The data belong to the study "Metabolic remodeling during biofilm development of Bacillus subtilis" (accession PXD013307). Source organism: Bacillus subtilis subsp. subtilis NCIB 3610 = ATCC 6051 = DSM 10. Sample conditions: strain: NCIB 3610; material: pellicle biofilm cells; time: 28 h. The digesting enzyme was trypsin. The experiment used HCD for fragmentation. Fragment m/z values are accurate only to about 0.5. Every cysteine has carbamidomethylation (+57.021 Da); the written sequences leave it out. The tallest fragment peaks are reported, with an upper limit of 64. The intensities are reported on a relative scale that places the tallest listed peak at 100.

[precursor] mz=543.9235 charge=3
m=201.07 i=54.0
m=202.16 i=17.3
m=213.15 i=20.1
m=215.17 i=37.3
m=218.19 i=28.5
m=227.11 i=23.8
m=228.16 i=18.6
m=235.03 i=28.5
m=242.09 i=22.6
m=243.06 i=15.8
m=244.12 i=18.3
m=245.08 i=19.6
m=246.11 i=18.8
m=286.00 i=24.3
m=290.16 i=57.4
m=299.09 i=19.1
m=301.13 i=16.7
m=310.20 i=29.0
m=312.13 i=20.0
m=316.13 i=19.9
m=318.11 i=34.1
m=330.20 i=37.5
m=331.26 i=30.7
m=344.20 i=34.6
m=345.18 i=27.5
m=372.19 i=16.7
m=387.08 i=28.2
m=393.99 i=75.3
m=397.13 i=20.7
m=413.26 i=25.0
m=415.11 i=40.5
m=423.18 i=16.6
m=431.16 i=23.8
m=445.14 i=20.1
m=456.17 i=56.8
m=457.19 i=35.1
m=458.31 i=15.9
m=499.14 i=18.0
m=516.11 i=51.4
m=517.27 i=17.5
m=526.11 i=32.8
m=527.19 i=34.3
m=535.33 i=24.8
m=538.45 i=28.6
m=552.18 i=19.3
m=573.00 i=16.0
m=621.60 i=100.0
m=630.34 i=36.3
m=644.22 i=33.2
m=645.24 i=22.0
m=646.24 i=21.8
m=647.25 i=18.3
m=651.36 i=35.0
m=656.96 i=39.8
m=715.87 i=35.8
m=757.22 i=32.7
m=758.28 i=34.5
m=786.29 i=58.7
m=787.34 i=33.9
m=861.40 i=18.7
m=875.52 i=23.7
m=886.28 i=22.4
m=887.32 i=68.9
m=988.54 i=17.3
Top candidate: WMAPGWDPHELYK 99%
Modifications: none; Molecular formula: C78H104N18O19S; Theoretical neutral mass: 1628.7446 Da; Precursor mass error: +2.5 ppm; Backbone bonds with an ion: 7 of 12; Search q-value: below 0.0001; Protein match: Probable xanthine dehydrogenase subunit C (pucC, O32145); Species: Bacillus subtilis
Peak labels: 290.16 -> a2; 310.20 -> y2; 318.11 -> b2; 393.99 -> y6^2; 423.18 -> y3; 535.33 -> y4-NH3 or y8-H2O^2; 552.18 -> y4; 573.00 -> y9^2; 621.60 -> y10^2; 656.96 -> y11^2; 786.29 -> y6; 787.34 -> y6 iso1